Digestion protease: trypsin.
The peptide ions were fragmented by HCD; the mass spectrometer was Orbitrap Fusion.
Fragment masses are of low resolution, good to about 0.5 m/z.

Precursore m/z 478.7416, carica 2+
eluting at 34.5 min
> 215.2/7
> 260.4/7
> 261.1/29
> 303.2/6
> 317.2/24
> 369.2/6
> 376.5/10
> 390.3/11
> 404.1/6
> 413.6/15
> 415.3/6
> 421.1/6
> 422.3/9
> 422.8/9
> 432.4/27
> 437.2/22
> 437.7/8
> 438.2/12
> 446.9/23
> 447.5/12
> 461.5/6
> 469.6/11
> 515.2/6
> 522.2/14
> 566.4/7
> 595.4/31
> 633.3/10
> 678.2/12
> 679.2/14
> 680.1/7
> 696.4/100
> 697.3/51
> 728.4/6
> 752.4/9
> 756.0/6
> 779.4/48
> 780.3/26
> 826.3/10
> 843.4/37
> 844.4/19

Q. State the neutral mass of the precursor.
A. Neutral mass = 2 × (m/z − 1.00728) = 955.469 Da.

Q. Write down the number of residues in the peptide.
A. Peptide length = 8 residues.

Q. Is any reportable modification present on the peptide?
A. Yes. The peptide carries the following: oxidation on M2.

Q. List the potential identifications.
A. LM(+15.99)TYDGIK (0.99)

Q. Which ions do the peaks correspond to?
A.
y2	260.4
b2	261.1
y3	317.2
y4-17	415.3
y7^2+	422.3
y4	432.4
precursor-18^2+	469.6
y5	595.4
y6	696.4
y7	843.4
y7 M+1	844.4

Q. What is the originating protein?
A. Putative transferase At1g60990, chloroplastic (At1g60990, Q681Y3), residues 340 to 347 (other genes whose proteins hold it: 3).

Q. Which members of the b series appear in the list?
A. b2.